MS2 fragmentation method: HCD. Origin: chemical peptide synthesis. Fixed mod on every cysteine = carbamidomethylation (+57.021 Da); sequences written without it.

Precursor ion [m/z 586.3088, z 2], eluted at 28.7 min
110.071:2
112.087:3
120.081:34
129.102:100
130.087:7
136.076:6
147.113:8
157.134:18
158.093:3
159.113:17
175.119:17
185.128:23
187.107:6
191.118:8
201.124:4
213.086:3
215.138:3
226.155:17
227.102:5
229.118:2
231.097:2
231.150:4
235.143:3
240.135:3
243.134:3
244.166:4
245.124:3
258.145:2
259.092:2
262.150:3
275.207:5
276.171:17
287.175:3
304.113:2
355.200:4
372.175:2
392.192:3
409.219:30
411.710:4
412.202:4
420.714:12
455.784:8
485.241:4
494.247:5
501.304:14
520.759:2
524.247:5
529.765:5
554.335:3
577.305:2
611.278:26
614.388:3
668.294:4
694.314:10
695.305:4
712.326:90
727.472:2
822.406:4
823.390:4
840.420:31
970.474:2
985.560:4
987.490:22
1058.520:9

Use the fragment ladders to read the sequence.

Taking the precursor at m/z 586.3088 with its charge of 2+, we get a neutral mass of 1170.603 Da.

y series, C-terminal residue first, counted from water plus a proton (19.018):
y1 175.119: +156.101 = R
y2 262.150: +87.031 = S
y3 409.219: +147.069 = F
y4 524.247: +115.028 = D
y5 611.278: +87.031 = S
y6 712.326: +101.048 = T
y7 840.420: +128.094 = K
y8 987.490: +147.070 = F
y9 1058.520: +71.030 = A
Step from the last y ion to MH+: 113.09 = L/I

Match = IAFKTSDFSR, mass (calc.) = 1170.603 Da. The masses do not tell L from I, so that choice is not read from the ladders.

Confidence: 0.99
Assigned peaks:
112.087  imm(R-NH3)
120.081  imm(F)
157.134  a2
158.093  y1-NH3
175.119  y1
185.128  b2
245.124  y2-NH3
262.150  y2
276.171  internal FK
304.113  internal TSD
392.192  y3-NH3
409.219  y3
411.710  y7-H2O++
412.202  y7-NH3++
420.714  y7++
485.241  y8-H2O++
494.247  y8++
520.759  y9-H2O++
524.247  y4
529.765  y9++
577.305  precursor-H2O++
611.278  y5
694.314  y6-H2O
695.305  y6-NH3
712.326  y6
822.406  y7-H2O
823.390  y7-NH3
840.420  y7
987.490  y8
1058.520  y9
Probable second peptide in the scan: SVEELLPEKK, 2+, precursor 586.33. Ions: y1 147.113, b2 187.107, y2 275.207, y4 501.304, y5 614.388, y6 727.472, y8 985.560